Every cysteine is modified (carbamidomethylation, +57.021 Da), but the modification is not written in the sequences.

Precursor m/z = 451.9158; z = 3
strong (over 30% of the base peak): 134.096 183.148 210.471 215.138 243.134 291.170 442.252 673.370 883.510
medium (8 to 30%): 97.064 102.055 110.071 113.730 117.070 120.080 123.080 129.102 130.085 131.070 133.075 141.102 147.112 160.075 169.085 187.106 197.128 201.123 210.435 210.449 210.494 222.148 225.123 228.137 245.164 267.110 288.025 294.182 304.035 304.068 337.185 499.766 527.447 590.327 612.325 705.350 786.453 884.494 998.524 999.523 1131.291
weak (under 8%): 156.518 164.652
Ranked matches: {"IEIDPIHELFK": 0.90}
Mods: none
Formula: C64H100N14O18
Intensity explained: 47%
Backbone bonds with an ion: 7 of 10
From protein: N-acetylgalactosaminide beta-1,3-galactosyltransferase (TGME49_239752, S8FAQ9)
Residues: 245-255
Order taken from the database: I1-E2, H7-L9
Interpreted peaks: 147.112 (y1), 294.182 (y2), 673.370 (y5), 337.185 (y5 2+), 786.453 (y6), 883.510 (y7), 442.252 (y7 2+), 998.524 (y8), 499.766 (y8 2+), 243.134 (b2), 129.102 (y1-H2O), 130.085 (y1-NH3), 612.325 (y10-NH3 2+), 225.123 (b2-H2O), 215.138 (a2), 267.110 (internal HE), 590.327 (internal PIHEL), 102.055 (imm. E), 110.071 (imm. H), 120.080 (imm. F), 999.523 (y8 13C)

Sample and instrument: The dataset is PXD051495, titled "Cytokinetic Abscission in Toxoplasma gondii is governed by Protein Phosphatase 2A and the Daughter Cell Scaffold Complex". The origin of the sample is Toxoplasma gondii. The proteins had been digested by trypsin. The mass spectrometer used for acquisition was Q Exactive HF.